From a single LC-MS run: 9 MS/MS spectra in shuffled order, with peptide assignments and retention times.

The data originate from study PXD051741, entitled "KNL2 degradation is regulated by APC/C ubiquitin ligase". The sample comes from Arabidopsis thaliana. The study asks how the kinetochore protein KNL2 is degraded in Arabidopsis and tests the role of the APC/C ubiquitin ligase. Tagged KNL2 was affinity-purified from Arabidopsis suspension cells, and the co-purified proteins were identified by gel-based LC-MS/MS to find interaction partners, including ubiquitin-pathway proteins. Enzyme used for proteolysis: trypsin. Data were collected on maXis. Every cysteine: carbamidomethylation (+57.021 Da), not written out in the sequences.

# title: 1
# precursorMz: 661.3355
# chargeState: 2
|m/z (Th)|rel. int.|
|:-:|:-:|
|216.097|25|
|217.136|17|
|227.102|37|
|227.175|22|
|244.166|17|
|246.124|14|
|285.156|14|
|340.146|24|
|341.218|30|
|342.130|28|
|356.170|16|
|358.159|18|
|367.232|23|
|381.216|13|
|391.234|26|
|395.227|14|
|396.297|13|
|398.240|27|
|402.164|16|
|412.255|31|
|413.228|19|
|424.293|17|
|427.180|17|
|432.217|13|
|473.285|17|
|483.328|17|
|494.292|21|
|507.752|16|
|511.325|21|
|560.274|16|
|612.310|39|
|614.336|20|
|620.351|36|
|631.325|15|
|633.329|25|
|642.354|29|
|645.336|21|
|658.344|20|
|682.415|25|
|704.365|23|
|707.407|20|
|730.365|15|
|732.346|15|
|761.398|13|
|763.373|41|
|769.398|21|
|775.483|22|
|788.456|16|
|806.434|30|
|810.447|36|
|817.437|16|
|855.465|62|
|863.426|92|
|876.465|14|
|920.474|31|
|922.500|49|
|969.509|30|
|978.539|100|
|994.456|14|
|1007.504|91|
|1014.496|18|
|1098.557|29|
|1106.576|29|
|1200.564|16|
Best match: SQVSNWFINAR
Estimated confidence: secure
Annotated peaks: {"b2": 216.097, "y4": 473.285, "y5": 620.351, "y6": 806.434, "y7": 920.474, "y8": 1007.504, "y9": 1106.576}
RT: 44.8 min

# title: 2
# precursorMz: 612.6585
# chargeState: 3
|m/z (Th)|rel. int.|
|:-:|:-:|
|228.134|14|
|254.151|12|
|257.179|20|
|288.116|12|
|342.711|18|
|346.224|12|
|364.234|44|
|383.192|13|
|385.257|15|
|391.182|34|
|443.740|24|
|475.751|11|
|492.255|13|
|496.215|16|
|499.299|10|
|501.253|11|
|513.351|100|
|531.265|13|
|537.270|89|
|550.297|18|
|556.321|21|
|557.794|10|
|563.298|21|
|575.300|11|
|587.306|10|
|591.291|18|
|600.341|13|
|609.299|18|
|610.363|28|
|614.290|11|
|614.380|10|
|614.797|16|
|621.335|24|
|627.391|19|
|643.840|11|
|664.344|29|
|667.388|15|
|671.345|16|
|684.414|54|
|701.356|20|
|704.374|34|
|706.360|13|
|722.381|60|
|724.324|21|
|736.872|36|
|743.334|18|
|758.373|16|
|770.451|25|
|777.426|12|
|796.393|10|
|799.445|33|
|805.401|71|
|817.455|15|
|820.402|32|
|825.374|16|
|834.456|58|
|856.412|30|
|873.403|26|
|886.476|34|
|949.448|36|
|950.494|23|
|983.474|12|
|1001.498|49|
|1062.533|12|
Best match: ILHADATLDSDGNPIRK
Estimated confidence: secure
Annotated peaks: {"y4(2+)": 257.179, "y6(2+)": 342.711, "b3-H2O": 346.224, "b3": 364.234, "y8(2+)": 443.740, "b9(2+)": 475.751, "y9-H2O(2+)": 492.255, "y9(2+)": 501.253, "y4": 513.351, "y15(3+)": 537.270, "b5": 550.297, "y10(2+)": 557.794, "y5-NH3": 610.363, "b6": 621.335, "y5": 627.391, "y12(2+)": 643.840, "y6-NH3": 667.388, "y6": 684.414, "y13(2+)": 701.356, "b7-H2O": 704.374, "b7": 722.381, "y14(2+)": 736.872, "b15-H2O(2+)": 758.373, "y15-H2O(2+)": 796.393, "y7": 799.445, "y15(2+)": 805.401, "b8-H2O": 817.455, "y8": 886.476, "b9": 950.494, "y9": 1001.498}
RT: 29.0 min

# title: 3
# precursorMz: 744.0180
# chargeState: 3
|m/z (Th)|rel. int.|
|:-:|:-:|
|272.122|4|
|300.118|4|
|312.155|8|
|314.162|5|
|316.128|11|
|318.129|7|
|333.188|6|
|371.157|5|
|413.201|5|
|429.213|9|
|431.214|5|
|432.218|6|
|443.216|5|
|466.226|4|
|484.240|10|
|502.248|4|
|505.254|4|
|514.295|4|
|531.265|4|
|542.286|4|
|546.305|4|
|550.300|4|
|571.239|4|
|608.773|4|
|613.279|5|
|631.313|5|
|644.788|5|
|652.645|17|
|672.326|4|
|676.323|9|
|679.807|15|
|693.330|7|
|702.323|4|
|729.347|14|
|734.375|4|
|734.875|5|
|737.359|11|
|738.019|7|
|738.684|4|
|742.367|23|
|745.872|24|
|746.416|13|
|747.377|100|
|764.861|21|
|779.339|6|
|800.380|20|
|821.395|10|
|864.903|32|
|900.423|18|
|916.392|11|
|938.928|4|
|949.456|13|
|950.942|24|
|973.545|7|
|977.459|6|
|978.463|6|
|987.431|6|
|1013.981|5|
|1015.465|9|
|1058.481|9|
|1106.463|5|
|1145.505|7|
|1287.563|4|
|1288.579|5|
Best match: LSETAEAAVAAASAAHTMDEQR
Estimated confidence: secure
Annotated peaks: {"int. AEA": 272.122, "int. SET-H2O": 300.118, "b3-H2O": 312.155, "int. SET": 318.129, "b4-H2O": 413.201, "b4": 431.214, "y3": 432.218, "b5-H2O": 484.240, "b5": 502.248, "y11(2+)": 608.773, "b6-H2O": 613.279, "y13(2+)": 679.807, "b7": 702.323, "y14(2+)": 729.347, "prec-H2O(3+)": 738.019, "y15(2+)": 764.861, "y6": 779.339, "y16(2+)": 800.380, "y17(2+)": 864.903, "y18(2+)": 900.423, "y7": 916.392, "y19(2+)": 950.942, "y8": 987.431, "y20(2+)": 1015.465, "y9": 1058.481, "y10": 1145.505, "y12": 1287.563}
RT: 42.8 min

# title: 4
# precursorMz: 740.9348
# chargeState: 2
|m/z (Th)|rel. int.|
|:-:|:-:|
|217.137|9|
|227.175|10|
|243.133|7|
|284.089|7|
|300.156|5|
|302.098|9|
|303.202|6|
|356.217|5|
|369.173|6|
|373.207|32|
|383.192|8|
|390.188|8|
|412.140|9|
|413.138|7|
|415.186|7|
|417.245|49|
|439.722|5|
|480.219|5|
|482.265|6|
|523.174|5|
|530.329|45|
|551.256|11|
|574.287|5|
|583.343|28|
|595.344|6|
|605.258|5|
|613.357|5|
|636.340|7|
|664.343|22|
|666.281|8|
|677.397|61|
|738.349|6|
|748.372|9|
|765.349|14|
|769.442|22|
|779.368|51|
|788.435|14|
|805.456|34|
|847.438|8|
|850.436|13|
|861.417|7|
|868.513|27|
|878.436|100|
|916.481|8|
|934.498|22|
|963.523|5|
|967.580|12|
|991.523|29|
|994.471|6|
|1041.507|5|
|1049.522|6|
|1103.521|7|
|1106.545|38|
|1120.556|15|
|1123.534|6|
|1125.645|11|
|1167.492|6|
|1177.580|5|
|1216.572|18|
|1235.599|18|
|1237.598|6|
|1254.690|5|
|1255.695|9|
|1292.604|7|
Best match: LLEGTVVSVPIPEK
Estimated confidence: secure
Annotated peaks: {"b2": 227.175, "b3": 356.217, "y3": 373.207, "y5": 583.343, "b6-H2O": 595.344, "b6": 613.357, "y7": 769.442, "y8": 868.513, "y9": 967.580, "y11": 1125.645, "y12": 1254.690}
RT: 51.5 min

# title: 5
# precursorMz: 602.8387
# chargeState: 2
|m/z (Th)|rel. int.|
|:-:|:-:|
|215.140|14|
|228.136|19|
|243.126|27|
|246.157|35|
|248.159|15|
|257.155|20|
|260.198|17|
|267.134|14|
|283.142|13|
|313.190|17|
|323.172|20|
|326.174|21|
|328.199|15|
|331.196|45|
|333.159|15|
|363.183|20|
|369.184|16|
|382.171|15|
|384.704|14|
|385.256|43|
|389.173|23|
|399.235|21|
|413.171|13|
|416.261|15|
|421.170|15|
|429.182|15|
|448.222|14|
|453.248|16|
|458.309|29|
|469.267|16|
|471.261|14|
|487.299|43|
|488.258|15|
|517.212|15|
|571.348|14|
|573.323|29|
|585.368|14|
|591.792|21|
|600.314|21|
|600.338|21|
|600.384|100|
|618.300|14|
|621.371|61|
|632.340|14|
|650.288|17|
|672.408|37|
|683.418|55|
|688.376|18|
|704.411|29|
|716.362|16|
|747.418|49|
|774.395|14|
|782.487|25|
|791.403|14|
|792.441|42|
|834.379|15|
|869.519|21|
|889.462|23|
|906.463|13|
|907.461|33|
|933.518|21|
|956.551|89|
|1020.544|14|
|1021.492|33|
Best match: ALSSVM(+15.99)LAIQR
Estimated confidence: secure
Annotated peaks: {"y3-NH3": 399.235, "y3": 416.261, "y4": 487.299, "y5": 600.384, "y6-CH4SO": 683.418, "y6": 747.418, "y7-CH4SO": 782.487, "y8-CH4SO": 869.519, "y8": 933.518, "y9-CH4SO": 956.551, "y9": 1020.544}
RT: 37.8 min

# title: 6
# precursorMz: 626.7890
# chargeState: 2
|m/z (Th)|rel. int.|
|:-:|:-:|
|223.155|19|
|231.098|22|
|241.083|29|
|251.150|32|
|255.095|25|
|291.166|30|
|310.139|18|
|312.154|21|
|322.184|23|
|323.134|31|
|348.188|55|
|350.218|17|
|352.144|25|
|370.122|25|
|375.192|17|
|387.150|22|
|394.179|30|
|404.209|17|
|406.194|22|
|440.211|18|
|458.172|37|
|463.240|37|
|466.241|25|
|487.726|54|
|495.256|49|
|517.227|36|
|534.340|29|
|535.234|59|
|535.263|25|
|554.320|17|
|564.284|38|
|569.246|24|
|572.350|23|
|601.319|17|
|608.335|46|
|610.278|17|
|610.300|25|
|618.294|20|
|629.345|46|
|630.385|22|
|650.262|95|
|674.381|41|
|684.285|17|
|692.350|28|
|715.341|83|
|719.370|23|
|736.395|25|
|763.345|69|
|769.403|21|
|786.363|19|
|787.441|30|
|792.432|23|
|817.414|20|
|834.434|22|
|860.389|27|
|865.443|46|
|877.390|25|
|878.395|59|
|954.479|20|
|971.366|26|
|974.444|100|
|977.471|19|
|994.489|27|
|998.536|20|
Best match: EEEEQLFSGGK
Estimated confidence: secure
Annotated peaks: {"a2": 231.098, "b2-H2O": 241.083, "y4": 348.188, "b3-H2O": 370.122, "y5": 495.256, "y6": 608.335, "y7-NH3": 719.370, "y7": 736.395, "y8": 865.443, "y9-NH3": 977.471, "y9": 994.489}
RT: 32.9 min

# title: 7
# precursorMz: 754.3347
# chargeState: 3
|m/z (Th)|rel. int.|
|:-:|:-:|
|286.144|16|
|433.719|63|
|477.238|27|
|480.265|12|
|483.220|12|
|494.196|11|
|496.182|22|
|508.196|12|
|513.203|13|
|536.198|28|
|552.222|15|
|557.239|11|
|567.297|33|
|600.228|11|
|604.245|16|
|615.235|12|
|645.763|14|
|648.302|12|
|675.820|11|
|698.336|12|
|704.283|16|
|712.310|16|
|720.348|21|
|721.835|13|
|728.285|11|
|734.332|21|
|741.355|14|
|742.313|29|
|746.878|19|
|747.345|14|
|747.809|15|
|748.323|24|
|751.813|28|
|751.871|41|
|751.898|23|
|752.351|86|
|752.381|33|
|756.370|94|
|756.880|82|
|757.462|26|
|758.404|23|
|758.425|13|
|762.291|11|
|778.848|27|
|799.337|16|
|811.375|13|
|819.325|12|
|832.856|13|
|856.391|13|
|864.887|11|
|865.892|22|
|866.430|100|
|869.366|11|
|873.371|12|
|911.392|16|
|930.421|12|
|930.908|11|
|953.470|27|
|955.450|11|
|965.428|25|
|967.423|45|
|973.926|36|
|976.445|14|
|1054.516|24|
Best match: QWSESSNSTEATSPAMSPAHR
Estimated confidence: secure
Annotated peaks: {"y8(2+)": 433.719, "y9(2+)": 477.238, "y4": 480.265, "b4-H2O": 513.203, "y5": 567.297, "y6": 698.336, "y14(2+)": 721.835, "prec-H2O(3+)": 748.323, "y7-NH3": 752.351, "y15(2+)": 778.848, "b7": 819.325, "y17(2+)": 865.892, "y8": 866.430, "y18(2+)": 930.421, "y9": 953.470, "y19-NH3(2+)": 965.428, "y19(2+)": 973.926, "y10": 1054.516}
RT: 26.5 min

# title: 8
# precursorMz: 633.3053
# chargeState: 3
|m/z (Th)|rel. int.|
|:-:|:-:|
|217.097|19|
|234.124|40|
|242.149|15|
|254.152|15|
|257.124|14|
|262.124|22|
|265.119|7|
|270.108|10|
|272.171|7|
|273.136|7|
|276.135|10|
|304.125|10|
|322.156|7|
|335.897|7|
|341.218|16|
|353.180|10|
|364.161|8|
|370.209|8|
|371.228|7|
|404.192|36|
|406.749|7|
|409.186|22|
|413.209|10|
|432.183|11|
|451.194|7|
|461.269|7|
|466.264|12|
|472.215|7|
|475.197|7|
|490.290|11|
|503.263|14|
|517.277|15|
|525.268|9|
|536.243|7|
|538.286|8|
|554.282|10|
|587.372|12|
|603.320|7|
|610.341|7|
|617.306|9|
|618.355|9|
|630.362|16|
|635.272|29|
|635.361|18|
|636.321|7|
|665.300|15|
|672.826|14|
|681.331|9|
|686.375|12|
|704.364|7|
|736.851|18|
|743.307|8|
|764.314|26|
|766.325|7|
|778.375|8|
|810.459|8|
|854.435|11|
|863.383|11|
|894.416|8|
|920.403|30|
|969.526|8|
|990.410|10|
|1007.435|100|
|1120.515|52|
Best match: NFFQQIISGVEYCHR
Estimated confidence: secure
Annotated peaks: {"a2": 234.124, "int. QI": 242.149, "int. QQ": 257.124, "int. FQ": 276.135, "int. QQI": 370.209, "int. IISG": 371.228, "int. FQQ": 404.192, "b3": 409.186, "y3": 472.215, "int. FQQI": 517.277, "y10(2+)": 617.306, "y4": 635.272, "b5": 665.300, "y11-NH3(2+)": 672.826, "y11(2+)": 681.331, "y12-NH3(2+)": 736.851, "y5": 764.314, "b6": 778.375, "y6": 863.383, "y7": 920.403, "y8-NH3": 990.410, "y8": 1007.435, "y9": 1120.515}
RT: 58.2 min

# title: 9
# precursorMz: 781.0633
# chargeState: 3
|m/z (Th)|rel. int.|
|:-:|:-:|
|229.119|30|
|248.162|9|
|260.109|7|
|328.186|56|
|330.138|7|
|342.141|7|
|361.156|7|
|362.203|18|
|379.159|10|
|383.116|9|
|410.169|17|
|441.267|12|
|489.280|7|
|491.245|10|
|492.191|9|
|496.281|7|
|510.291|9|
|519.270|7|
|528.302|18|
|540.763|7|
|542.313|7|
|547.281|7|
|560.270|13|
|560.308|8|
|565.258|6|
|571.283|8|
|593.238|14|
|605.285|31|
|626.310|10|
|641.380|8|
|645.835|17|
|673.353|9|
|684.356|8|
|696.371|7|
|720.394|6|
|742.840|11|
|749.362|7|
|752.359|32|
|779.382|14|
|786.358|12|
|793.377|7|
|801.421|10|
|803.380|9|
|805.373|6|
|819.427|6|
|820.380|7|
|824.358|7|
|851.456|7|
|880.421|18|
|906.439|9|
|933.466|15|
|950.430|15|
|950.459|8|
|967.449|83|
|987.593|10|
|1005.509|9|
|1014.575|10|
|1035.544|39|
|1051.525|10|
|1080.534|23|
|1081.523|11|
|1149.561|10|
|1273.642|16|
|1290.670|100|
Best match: DLVLSYGAMTPLLSQFNENTK
Estimated confidence: secure
Annotated peaks: {"b2": 229.119, "y2": 248.162, "b3": 328.186, "int. GAMT": 361.156, "y3": 362.203, "int. SYGA": 379.159, "b4": 441.267, "y4": 491.245, "b5-H2O": 510.291, "b5": 528.302, "y9(2+)": 540.763, "y5": 605.285, "y11(2+)": 645.835, "b6-H2O": 673.353, "y12(2+)": 696.371, "y6": 752.359, "b8-H2O": 801.421, "b8": 819.427, "y7": 880.421, "y8-NH3": 950.430, "b9": 950.459, "y8": 967.449, "b10": 1051.525, "y9": 1080.534, "y11-NH3": 1273.642, "y11": 1290.670}
RT: 75.3 min